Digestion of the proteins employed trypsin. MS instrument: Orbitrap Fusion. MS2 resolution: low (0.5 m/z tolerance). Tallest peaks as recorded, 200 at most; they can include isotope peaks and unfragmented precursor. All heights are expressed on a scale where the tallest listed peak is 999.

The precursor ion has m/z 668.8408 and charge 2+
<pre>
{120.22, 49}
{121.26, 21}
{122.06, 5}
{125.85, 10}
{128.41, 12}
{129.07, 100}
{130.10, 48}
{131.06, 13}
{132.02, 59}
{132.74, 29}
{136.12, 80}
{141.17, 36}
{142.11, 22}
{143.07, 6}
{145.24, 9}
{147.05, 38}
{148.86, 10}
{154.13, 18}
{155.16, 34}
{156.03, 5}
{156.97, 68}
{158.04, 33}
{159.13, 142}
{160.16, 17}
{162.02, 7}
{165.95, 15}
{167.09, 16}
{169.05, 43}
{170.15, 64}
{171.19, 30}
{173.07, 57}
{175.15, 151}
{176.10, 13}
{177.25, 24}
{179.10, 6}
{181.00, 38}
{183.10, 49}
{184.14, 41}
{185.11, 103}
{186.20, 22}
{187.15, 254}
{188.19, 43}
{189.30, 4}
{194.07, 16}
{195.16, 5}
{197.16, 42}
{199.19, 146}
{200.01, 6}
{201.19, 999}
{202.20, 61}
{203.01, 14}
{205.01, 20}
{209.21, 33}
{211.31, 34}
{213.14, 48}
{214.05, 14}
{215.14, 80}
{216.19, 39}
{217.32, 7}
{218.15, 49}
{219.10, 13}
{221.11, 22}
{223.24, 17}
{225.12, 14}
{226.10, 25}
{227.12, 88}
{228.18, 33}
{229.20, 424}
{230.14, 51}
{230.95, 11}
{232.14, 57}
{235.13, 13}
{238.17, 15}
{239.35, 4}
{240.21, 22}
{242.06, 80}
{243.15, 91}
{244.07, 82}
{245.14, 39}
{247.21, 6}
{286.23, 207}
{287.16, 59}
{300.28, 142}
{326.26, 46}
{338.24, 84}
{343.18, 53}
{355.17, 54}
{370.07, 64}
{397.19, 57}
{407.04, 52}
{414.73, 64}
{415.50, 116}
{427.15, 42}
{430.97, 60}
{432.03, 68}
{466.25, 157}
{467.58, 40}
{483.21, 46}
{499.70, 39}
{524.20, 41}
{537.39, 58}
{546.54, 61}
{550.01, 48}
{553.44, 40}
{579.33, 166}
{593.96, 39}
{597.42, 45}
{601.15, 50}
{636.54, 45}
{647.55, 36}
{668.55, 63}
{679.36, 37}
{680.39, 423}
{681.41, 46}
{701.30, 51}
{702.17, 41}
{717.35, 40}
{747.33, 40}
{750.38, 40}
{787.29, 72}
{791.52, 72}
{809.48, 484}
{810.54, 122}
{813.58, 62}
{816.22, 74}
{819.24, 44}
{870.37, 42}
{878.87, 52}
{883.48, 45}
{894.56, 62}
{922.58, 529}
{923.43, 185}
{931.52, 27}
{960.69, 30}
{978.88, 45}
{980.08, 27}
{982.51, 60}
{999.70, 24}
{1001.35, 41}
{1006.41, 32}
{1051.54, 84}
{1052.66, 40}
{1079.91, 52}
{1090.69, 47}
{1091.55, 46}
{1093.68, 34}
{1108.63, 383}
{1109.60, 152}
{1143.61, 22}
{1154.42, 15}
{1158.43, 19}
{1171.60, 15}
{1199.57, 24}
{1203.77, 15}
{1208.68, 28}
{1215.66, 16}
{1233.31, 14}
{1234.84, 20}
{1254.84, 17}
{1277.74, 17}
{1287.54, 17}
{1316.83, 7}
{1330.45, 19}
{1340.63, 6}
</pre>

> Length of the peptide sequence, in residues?
Length: 11 residues.

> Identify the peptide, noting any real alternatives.
DLGELETIQYR [0.99]

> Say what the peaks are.
136.12  immonium Y
175.15  y1
201.19  a2
229.20  b2
286.23  b3
338.24  y2
397.19  b4-H2O
466.25  y3
579.33  y4
680.39  y5
681.41  y5 isotope
791.52  y6-H2O
809.48  y6
810.54  y6 isotope
922.58  y7
923.43  y7 isotope
982.51  b9-NH3
999.70  b9
1051.54  y8
1052.66  y8 isotope
1090.69  y9-H2O
1108.63  y9
1109.60  y9 isotope

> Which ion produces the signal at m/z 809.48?
For m/z 809.48, the assignment is y6: the last 6 residues (ETIQYR), charge 1+.